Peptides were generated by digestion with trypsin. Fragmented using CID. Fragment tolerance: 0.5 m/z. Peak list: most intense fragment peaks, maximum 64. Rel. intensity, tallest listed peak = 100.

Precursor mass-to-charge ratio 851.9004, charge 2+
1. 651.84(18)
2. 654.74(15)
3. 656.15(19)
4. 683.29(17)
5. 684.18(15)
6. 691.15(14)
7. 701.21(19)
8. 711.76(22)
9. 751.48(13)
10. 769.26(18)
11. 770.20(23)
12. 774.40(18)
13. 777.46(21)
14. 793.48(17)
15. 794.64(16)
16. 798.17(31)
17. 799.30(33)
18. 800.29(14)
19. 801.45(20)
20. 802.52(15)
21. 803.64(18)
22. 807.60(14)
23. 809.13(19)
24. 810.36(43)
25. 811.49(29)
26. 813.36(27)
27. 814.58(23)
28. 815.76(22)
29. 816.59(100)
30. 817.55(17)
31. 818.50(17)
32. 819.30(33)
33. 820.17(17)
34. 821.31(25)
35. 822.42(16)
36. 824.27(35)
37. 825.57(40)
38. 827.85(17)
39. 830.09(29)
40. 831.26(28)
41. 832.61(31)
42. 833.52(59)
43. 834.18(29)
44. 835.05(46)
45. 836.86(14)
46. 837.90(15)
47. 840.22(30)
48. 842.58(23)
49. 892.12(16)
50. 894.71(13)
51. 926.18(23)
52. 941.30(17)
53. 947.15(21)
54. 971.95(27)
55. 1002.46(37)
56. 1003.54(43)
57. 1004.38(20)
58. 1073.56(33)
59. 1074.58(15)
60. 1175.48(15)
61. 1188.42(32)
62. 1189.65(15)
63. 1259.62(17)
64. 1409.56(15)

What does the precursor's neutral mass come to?
1701.786 Da, found by subtracting 1.00728 from the m/z and multiplying the difference by 2.

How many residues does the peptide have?
It contains 16 residues.

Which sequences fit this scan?
AGADEADAFGDLYLFK
Posterior probability: 99%

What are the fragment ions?
683.29: y5 | 701.21: b8 | 798.17: y6 | 816.59: y15 2+ | 1002.46: y8 | 1073.56: y9 | 1074.58: y9 M+1 | 1188.42: y10 | 1259.62: y11 | 1409.56: b14

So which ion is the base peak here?
At m/z 816.59 the ion is y15 2+, which denotes the last 15 residues (GADEADAFGDLYLFK), charge 2+.

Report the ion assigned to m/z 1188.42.
m/z 1188.42 = y10; the last 10 residues (DAFGDLYLFK), charge 1+.

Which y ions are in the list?
y5, y6, y8, y9, y10, y11 and y15.

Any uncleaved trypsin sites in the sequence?
No site was missed.